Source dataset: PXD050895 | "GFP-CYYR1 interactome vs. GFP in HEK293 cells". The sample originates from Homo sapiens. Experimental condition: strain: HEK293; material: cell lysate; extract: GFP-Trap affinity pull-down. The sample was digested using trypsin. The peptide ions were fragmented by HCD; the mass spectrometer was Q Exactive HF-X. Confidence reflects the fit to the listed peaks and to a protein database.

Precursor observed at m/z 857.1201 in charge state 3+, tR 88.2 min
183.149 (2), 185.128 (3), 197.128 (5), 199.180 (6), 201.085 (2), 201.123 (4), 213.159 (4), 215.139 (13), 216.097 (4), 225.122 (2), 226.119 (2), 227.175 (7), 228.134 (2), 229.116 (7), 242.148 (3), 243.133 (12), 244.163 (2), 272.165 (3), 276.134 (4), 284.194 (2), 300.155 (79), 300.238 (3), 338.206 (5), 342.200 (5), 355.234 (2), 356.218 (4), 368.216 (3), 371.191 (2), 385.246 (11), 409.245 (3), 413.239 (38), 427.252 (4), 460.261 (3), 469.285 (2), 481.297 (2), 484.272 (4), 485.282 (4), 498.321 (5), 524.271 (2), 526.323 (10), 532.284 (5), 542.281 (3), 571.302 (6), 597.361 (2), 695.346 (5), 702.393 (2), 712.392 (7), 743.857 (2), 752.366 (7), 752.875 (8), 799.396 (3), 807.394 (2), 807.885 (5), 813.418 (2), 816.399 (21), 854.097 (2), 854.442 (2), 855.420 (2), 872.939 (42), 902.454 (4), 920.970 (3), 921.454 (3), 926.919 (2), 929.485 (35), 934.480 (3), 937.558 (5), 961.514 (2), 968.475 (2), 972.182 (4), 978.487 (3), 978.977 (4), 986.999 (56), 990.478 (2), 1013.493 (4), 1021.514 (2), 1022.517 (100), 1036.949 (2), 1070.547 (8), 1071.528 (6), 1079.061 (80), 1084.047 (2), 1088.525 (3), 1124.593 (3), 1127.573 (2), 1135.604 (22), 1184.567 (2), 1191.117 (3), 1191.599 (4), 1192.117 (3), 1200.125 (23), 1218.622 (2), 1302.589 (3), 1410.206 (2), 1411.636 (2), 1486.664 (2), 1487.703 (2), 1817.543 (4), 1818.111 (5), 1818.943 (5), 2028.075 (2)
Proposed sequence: AVEILADIIQNSTLGEAEIERER
Reliability: very strong, 99%
Calculated monoisotopic mass: 2568.3395 Da
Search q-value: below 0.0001
Protein's organism: Homo sapiens
Order not shown by the fragments: A1-V2, S12-L14, G15-E16, A17-E18, I19-E20, R21-R23
Peak identities: internal LA = 185.128; internal TL-H2O = 197.128; internal IL-CO = 199.180; internal EA = 201.085; internal VE-CO = 201.123; internal TL = 215.139; internal EI-H2O = 225.122; internal IL = 227.175; internal VE = 229.116; internal IQ = 242.148; internal EI = 243.133; a3 = 272.165; b3 = 300.155; internal EIL-H2O = 338.206; internal VEI = 342.200; internal IIQ = 355.234; internal EIL = 356.218; internal LGEA = 371.191; a4 = 385.246; b4 = 413.239; internal EILA = 427.252; y3 = 460.261; b5 = 526.323; y4-H2O = 571.302; b6 = 597.361; y12^2 = 695.346; y5 = 702.393; b7 = 712.392; y13-NH3^2 = 743.857; y13^2 = 752.366; y13^2 iso1 = 752.875; y14-H2O^2 = 807.394; y14-NH3^2 = 807.885; y6-H2O = 813.418; y14^2 = 816.399; y15^2 = 872.939; y7 = 902.454; y16-NH3^2 = 920.970; y16^2 = 929.485; y17-NH3^2 = 978.487; y17^2 = 986.999; y8-H2O = 1013.493; y18^2 = 1022.517; y19-NH3^2 = 1070.547; y19^2 = 1079.061; y9 = 1088.525; b21-H2O^2 = 1124.593; y20^2 = 1135.604; y21-H2O^2 = 1191.117; y21-NH3^2 = 1191.599; y21^2 = 1200.125